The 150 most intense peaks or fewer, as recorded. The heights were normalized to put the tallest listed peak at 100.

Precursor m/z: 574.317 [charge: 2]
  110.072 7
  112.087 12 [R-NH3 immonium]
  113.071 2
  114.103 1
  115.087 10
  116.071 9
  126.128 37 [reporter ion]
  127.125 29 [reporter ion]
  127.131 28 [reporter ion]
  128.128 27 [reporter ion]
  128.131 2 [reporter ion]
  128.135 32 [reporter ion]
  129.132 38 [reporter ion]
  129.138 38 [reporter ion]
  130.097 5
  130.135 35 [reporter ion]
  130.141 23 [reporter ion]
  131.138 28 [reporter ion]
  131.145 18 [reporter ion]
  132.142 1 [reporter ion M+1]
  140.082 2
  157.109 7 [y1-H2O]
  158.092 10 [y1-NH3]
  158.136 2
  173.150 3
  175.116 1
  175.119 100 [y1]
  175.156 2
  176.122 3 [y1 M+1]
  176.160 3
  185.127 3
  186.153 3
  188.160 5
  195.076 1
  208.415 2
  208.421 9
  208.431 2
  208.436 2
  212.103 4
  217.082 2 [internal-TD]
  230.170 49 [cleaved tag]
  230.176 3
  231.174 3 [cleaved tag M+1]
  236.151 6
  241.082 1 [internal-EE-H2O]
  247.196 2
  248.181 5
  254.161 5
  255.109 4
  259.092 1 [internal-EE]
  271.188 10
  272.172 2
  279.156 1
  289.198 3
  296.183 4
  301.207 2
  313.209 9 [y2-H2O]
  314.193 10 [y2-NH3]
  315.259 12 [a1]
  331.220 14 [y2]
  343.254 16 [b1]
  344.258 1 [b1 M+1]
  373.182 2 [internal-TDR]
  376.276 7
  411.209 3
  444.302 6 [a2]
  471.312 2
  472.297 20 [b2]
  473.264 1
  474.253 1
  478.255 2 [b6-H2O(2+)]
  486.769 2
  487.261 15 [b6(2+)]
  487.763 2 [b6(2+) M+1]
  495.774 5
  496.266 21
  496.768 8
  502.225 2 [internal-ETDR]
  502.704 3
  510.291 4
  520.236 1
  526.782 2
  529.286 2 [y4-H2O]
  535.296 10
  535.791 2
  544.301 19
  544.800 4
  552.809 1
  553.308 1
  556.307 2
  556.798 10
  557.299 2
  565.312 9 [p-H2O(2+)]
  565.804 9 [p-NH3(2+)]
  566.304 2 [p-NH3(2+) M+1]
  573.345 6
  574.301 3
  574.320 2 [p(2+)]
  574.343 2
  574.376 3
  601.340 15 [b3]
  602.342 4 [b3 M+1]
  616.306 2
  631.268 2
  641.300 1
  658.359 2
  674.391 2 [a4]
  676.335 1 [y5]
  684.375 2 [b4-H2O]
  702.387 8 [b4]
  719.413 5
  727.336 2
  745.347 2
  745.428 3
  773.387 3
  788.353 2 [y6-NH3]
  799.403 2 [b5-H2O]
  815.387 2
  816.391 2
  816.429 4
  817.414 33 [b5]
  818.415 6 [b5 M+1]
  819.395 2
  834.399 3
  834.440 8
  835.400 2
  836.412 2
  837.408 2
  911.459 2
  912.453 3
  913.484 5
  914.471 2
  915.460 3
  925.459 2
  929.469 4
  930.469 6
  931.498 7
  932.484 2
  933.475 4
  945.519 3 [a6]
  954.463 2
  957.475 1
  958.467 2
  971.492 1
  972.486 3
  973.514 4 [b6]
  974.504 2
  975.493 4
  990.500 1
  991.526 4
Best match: [TMT6plex]-LEETDRR
Reliability: confident
PTMs: a TMT 6/10/11-plex tag on the N-terminus
Molecular formula: C44[13C]4H83N14[15N]O17
Intensity explained: 68%
Bonds covered: 6 of 6
From protein: Glutamine--tRNA ligase (QARS1, P47897)
Location: 196-202
Species: Homo sapiens
Precursor neutral mass: 1146.619 Da
Order taken from the database: none

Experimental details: Material from Homo sapiens was analysed. Sample conditions: run type: fraction series; material: cells; fraction: 1. enzyme=trypsin. Fragment spectra were generated by HCD and measured on Q Exactive HF.